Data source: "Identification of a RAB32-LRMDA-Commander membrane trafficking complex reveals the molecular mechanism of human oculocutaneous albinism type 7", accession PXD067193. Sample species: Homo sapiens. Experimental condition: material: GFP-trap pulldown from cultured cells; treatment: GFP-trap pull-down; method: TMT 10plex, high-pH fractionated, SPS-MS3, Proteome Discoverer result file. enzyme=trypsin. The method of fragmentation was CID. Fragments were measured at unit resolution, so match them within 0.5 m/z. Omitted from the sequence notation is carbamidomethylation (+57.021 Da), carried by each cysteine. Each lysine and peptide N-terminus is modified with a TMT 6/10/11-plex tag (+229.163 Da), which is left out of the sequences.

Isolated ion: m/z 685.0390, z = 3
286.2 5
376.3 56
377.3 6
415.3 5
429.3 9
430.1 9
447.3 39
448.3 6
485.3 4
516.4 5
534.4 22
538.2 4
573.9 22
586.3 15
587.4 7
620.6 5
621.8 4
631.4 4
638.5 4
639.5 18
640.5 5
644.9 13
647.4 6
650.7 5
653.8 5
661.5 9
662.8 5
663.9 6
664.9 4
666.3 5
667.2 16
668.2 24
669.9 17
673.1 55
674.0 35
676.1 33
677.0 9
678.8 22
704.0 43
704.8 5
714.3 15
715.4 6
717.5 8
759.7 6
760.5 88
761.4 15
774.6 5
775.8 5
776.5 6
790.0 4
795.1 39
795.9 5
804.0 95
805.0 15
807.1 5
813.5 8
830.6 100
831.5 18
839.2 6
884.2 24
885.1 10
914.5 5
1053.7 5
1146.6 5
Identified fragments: 376.3 (y1), 429.3 (y2-18), 447.3 (y2), 448.3 (y2 isotope), 516.4 (y3-18), 534.4 (y3), 573.9 (b8^2), 639.5 (b9^2), 647.4 (y4), 667.2 (y10^2), 704.0 (b10^2), 760.5 (b11^2), 776.5 (y5), 795.1 (b12-18^2), 804.0 (b12^2), 1146.6 (b8)
Proposed peptide: FDNDLQLAMELSAK, probability 99%
PTMs: only the fixed ones
Molecular formula: C85[13C]8H151N19[15N]2O28S
Monoisotopic mass: 2052.0967 Da
Bonds covered: 7 of 13
From protein: Ankyrin repeat domain-containing protein 13A (ANKRD13A, Q8IZ07)
Order not shown by the fragments: F1-D4, L5-A8